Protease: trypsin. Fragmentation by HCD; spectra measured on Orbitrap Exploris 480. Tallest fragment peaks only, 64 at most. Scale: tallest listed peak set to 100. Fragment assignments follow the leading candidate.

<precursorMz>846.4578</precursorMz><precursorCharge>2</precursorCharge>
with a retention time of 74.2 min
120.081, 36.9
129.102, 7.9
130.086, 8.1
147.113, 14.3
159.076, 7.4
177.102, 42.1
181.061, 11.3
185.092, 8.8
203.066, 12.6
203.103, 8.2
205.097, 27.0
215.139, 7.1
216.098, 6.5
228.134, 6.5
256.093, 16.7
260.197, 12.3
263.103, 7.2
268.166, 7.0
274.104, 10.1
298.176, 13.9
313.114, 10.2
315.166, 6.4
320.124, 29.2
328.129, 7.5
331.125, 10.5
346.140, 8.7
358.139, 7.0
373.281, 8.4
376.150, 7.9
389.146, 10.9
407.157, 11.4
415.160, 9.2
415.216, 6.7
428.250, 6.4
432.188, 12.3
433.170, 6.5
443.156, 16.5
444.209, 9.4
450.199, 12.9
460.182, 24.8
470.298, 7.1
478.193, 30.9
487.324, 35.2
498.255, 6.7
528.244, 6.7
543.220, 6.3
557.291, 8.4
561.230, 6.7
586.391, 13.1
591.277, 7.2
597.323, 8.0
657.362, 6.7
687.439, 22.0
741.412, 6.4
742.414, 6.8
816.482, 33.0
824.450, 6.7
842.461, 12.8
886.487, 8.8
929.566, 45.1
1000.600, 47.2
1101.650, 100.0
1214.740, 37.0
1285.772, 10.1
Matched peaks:
- y1, 147.113
- y2, 260.197
- y3, 373.281
- y4, 487.324
- y5, 586.391
- y6, 687.439
- y7, 816.482
- y8, 929.566
- y9, 1000.600
- y10, 1101.650
- y11, 1214.740
- y12, 1285.772
- b2, 205.097
- b3, 320.124
- b4, 407.157
- b5, 478.193
- b6, 591.277
- y1-H2O, 129.102
- y1-NH3, 130.086
- y4-NH3, 470.298
- b4-H2O, 389.146
- b5-H2O, 460.182
- a2, 177.102
- a5, 450.199
- internal SA, 159.076
- internal DS, 203.066
- internal IT, 215.139
- internal NL, 228.134
- internal DSA-H2O, 256.093
- internal FD, 263.103
- internal DSA, 274.104
- internal TVN, 315.166
- internal TAIE, 415.216
- internal TVNL, 428.250
- internal ETVN, 444.209
- Imm-F, 120.081
Call: GFDSAITAIETVNLLK
Estimated confidence: probable, 90%
Monoisotopic mass: 1690.9142 Da
Cleavages seen: 14 of 15
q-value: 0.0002
Neutral mass: 1690.901 Da
Order taken from the database: G1-F2